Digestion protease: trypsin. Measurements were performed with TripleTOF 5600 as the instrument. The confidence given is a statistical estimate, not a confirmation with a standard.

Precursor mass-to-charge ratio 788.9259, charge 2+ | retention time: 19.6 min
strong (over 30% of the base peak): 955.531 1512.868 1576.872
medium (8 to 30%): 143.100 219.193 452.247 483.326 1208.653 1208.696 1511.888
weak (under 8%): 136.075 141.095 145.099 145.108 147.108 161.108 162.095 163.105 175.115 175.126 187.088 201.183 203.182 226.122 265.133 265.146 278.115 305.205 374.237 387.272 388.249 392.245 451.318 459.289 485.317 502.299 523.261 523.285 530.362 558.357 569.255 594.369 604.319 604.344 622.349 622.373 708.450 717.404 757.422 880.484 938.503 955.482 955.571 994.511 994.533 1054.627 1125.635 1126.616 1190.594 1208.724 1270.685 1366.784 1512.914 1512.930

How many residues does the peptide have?
11 residues in total.

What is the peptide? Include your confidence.
[iTRAQ8plex]-M[Oxidation]AVPQVEDIVR (prob. 99%)

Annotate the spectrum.
y3 387.272
y4 502.299
y8 955.531
y10 1125.635
b1 452.247
b2 523.285
b3 622.349
b8 1190.594
y8-NH3 938.503
b2-CH4SO 459.289
b3-CH4SO 558.357
b3-H2O 604.344
a3 594.369
parent 1576.872

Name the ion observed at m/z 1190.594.
m/z: 1190.594 | Ion: b8 | Description: the first 8 residues (MAVPQVED), charge 1+

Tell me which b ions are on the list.
b1, b2, b3 and b8.

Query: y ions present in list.
y3, y4, y8 and y10.

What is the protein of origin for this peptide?
Pyruvate dehydrogenase E1 component subunit beta (Ahy_B04g071998, A0A444ZM49), residues 346 to 356; number of other genes with the same peptide: 2.